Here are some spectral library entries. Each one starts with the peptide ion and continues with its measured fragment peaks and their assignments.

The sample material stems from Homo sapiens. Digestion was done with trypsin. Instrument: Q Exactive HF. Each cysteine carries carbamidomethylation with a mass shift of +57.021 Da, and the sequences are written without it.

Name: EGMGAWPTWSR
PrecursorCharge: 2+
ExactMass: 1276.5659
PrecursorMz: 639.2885
mz: [147.112, 159.092, 166.053, 169.061, 169.134, 175.118, 187.071, 197.129, 199.108, 199.180, 201.085, 201.122, 209.823, 210.149, 213.087, 215.138, 227.174, 243.132, 244.164, 263.104, 266.148, 300.102, 313.150, 337.210, 357.120, 448.230, 529.285, 572.341, 629.309, 646.214, 646.322, 716.376, 744.374, 826.507, 832.413, 903.439, 904.460, 960.449, 961.471, 1125.650]
intensity: [178, 312, 98, 162, 172, 274, 157, 97, 78, 157, 76, 166, 157, 114, 78, 109, 104, 79, 105, 268, 82, 345, 80, 146, 296, 79, 81, 128, 109, 86, 999, 107, 239, 119, 407, 139, 95, 281, 213, 83]
annotation: [null, "imm W", null, "b2-H2O", null, "y1", "b2", null, "internal PT", null, null, null, null, null, null, null, null, null, null, null, null, "b3-H2O", null, null, "b4-H2O", "y3", null, null, "y5-NH3", null, "y5", null, null, null, "y6", "y7", null, null, null, null]
P(correct): 99%

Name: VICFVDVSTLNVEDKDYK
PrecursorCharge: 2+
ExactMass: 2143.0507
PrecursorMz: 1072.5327
mz: [147.113, 185.164, 213.161, 274.120, 280.111, 282.180, 308.104, 310.174, 362.170, 373.187, 379.177, 407.170, 421.183, 425.201, 429.250, 492.268, 506.240, 520.254, 522.197, 523.208, 553.298, 593.267, 619.331, 621.271, 668.318, 734.351, 797.359, 896.427, 1002.481, 1010.473, 1043.530, 1123.545, 1165.555, 1224.601, 1311.647, 1410.688, 1525.729, 1526.757, 1624.769, 1625.824]
intensity: [186, 504, 370, 137, 617, 304, 638, 403, 99, 999, 130, 595, 129, 181, 222, 104, 189, 285, 484, 105, 330, 97, 125, 111, 223, 196, 313, 163, 153, 343, 192, 167, 107, 220, 543, 240, 419, 278, 126, 140]
annotation: ["y1", "a2", "b2", "internal IC", "internal CF-CO", null, "internal CF", "y2", "internal FVD", "b3", null, "internal CFV", null, "y3", null, null, null, "b4", "internal CFVD", null, "y4", null, "b5", null, "y5", "b6", "y6", "y7", null, "y8", null, "y9", null, "y10", "y11", "y12", "y13", null, "y14", null]
P(correct): 99%